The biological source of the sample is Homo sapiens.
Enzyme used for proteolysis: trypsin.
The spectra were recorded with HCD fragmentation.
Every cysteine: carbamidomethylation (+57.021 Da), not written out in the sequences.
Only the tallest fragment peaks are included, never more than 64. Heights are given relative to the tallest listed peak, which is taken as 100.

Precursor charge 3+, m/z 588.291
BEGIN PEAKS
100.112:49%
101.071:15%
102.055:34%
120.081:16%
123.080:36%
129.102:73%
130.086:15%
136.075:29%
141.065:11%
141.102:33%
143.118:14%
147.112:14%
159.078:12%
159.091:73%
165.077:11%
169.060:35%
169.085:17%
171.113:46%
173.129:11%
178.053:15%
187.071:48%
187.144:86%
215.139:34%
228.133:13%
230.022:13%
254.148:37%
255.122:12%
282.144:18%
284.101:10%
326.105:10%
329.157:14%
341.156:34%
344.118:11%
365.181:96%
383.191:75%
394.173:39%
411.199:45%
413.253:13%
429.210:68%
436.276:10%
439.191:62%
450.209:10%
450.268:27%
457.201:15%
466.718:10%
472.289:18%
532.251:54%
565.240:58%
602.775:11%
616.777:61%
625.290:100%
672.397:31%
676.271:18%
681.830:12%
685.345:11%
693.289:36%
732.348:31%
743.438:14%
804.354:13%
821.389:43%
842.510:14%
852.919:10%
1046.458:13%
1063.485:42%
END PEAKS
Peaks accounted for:
- 147.112: y1 +K
- 394.173: y3 +SC
- 565.240: y5 +GN
- 693.289: y6 +Q
- 821.389: y7 +K
- 411.199: y7++
- 1063.485: y9 +NQ
- 532.251: y9++
- 625.290: y10++ +W
- 681.830: y11++ +I
- 732.348: y12++ +T
- 187.071: b2 +EG
- 685.345: b12++
- 129.102: y1-H2O
- 130.086: y1-NH3
- 676.271: y6-NH3
- 804.354: y7-NH3
- 466.718: y8-NH3++
- 1046.458: y9-NH3
- 616.777: y10-NH3++
- 169.060: b2-H2O
- 282.144: b3-H2O
- 383.191: b4-H2O
- 102.055: a1
- 159.078: a2
- 143.118: GL-CO internal
- 171.113: GL internal
- 187.144: LT-CO internal
- 215.139: LT internal
- 101.071: Q immonium
- 159.091: W immonium
Top candidate: EGLTIWNQKQGNSCK 0.99
Modifications: only the fixed ones
Elemental formula: C74H119N23O25S
Monoisotopic mass: 1761.8468 Da
Matched intensity: 60%
Protein's organism: Homo sapiens
Neutral mass: 1761.851 Da
Residues the ladder does not order: E1-G2, N7-Q8, G11-N12, S13-C14